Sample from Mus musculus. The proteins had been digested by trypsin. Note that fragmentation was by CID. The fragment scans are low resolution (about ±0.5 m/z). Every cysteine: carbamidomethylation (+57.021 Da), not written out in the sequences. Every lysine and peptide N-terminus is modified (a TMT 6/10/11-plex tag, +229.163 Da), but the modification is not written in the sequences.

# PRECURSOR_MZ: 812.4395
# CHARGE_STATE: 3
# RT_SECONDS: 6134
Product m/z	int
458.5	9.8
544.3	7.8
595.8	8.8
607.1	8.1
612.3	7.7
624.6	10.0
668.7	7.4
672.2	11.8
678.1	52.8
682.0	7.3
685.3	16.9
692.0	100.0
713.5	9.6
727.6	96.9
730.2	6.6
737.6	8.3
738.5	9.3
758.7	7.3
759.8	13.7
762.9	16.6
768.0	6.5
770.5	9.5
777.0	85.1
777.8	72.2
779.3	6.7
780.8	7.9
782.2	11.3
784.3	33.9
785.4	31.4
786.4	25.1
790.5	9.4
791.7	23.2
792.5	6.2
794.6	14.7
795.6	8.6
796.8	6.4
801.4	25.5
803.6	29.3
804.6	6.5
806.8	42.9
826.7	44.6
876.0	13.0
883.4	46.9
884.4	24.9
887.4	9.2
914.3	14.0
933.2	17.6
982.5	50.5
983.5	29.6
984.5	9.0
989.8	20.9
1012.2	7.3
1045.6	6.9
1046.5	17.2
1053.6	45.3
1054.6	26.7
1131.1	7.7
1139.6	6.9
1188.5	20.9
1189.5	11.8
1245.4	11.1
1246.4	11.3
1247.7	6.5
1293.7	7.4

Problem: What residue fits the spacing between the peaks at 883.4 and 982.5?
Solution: The distance between the peaks is 99.1, which fits the residue mass of valine (V), 99.1.

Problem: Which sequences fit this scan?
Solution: EGQQLCQDGHAVVVNILIGR (near certain, 99%)

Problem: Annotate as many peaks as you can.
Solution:
685.3  y6
784.3  y7
883.4  y8
982.5  y9
1053.6  y10
595.8  y11 2+
1247.7  y12
624.6  y12 2+
682.0  y13 2+
544.3  b3
672.2  b4
1188.5  b8
1245.4  b9
692.0  b10 2+
727.6  b11 2+
777.0  b12 2+
826.7  b13 2+
876.0  b14 2+
933.2  b15 2+
989.8  b16 2+
1046.5  b17 2+
1131.1  b19 2+
884.4  y8 13C
983.5  y9 13C
1054.6  y10 13C
1189.5  b8 13C

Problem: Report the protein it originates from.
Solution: 2-hydroxyacyl-CoA lyase 2 (Ilvbl, Q8BU33), residues 603 to 622.

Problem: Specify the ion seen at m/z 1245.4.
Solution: It is b9 at m/z 1245.4: the first 9 residues (EGQQLCQDG), charge 1+.

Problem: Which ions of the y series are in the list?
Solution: y6, y7, y8, y9, y10, y11, y12 and y13.